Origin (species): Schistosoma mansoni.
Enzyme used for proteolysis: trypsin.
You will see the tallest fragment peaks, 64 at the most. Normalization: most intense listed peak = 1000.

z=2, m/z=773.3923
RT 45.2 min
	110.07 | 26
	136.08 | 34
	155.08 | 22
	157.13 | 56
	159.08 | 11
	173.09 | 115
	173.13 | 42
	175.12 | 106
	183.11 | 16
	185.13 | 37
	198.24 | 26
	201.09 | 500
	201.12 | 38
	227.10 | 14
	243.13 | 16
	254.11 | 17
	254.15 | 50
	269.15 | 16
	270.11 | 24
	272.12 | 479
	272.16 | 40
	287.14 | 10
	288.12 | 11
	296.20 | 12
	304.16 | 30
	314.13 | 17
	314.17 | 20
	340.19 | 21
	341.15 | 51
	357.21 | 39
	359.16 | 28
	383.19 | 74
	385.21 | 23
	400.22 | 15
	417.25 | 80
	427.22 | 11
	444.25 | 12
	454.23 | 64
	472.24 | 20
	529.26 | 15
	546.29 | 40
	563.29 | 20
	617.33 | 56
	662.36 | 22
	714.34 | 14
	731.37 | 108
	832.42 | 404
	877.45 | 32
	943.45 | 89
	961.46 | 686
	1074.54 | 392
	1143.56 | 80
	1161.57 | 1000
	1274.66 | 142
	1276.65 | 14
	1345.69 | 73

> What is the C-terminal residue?
R (arginine).

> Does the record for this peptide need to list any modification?
No reportable modification.

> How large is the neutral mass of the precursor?
It is 1544.770 Da, since (m/z − 1.00728) × 2 gives that value.

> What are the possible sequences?
AEALSIETNAELER (prob. 0.99)

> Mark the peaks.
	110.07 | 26 [?]
	136.08 | 34 [?]
	155.08 | 22 [?]
	157.13 | 56 [internal AL-CO]
	159.08 | 11 [?]
	173.09 | 115 [a2]
	173.13 | 42 [internal LS-CO]
	175.12 | 106 [y1]
	183.11 | 16 [internal LS-H2O]
	185.13 | 37 [internal AL]
	198.24 | 26 [?]
	201.09 | 500 [b2]
	201.12 | 38 [internal LS]
	227.10 | 14 [?]
	243.13 | 16 [internal IE]
	254.11 | 17 [b3-H2O]
	254.15 | 50 [internal ALS-H2O]
	269.15 | 16 [?]
	270.11 | 24 [?]
	272.12 | 479 [b3]
	272.16 | 40 [internal ALS]
	287.14 | 10 [y2-NH3]
	288.12 | 11 [?]
	296.20 | 12 [?]
	304.16 | 30 [y2]
	314.13 | 17 [?]
	314.17 | 20 [internal EAL]
	340.19 | 21 [?]
	341.15 | 51 [?]
	357.21 | 39 [a4]
	359.16 | 28 [?]
	383.19 | 74 [?]
	385.21 | 23 [b4]
	400.22 | 15 [y3-NH3]
	417.25 | 80 [y3]
	427.22 | 11 [?]
	444.25 | 12 [a5]
	454.23 | 64 [b5-H2O]
	472.24 | 20 [b5]
	529.26 | 15 [y4-NH3]
	546.29 | 40 [y4]
	563.29 | 20 [?]
	617.33 | 56 [y5]
	662.36 | 22 [?]
	714.34 | 14 [y6-NH3]
	731.37 | 108 [y6]
	832.42 | 404 [y7]
	877.45 | 32 [?]
	943.45 | 89 [y8-H2O]
	961.46 | 686 [y8]
	1074.54 | 392 [y9]
	1143.56 | 80 [y10-H2O]
	1161.57 | 1000 [y10]
	1274.66 | 142 [y11]
	1276.65 | 14 [?]
	1345.69 | 73 [y12]

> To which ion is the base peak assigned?
That's y10 at m/z 1161.57, in other words the last 10 residues (SIETNAELER), charge 1+.